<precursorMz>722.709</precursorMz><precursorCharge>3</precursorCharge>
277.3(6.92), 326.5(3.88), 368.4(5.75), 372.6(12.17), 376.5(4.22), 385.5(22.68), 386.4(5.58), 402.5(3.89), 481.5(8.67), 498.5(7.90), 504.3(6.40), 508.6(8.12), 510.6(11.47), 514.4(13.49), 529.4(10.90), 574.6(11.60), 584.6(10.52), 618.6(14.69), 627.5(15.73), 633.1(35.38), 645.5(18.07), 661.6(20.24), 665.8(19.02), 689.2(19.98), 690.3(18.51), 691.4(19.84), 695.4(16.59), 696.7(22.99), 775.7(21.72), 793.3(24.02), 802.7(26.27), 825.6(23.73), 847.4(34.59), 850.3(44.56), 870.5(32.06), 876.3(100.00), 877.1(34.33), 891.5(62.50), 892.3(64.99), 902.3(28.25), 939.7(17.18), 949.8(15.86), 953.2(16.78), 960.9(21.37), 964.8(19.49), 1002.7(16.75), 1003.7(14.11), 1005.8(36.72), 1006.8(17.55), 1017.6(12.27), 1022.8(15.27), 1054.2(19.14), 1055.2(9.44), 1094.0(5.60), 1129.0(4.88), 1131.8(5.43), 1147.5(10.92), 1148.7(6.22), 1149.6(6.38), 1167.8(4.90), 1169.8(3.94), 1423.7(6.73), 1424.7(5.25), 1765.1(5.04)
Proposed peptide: RLDLFQENMFEVLERAR
ID confidence: confident, 99%
Modifications: none | Calculated monoisotopic mass: 2165.1052 Da | Explained intensity: 27% | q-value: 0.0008
What each peak is:
368.4: b3-NH3
372.6: y6 2+
385.5: b3 or y3-NH3
402.5: y3
481.5: b4-NH3
498.5: b4
510.6: y8 2+
514.4: y4-NH3
574.6: b9 2+
627.5: b5-H2O or y5-NH3
633.1: y10 2+
645.5: b5
891.5: y14 2+
1002.7: y8-NH3
1005.8: y16 2+
1147.5: b9
1148.7: b9 isotope
1423.7: b11
1424.7: b11 isotope
1765.1: b14

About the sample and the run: The sample was obtained from Gallus gallus. Proteins were digested with trypsin. Run on LTQ Orbitrap Velos. The fragment scans are low resolution (about ±0.5 m/z).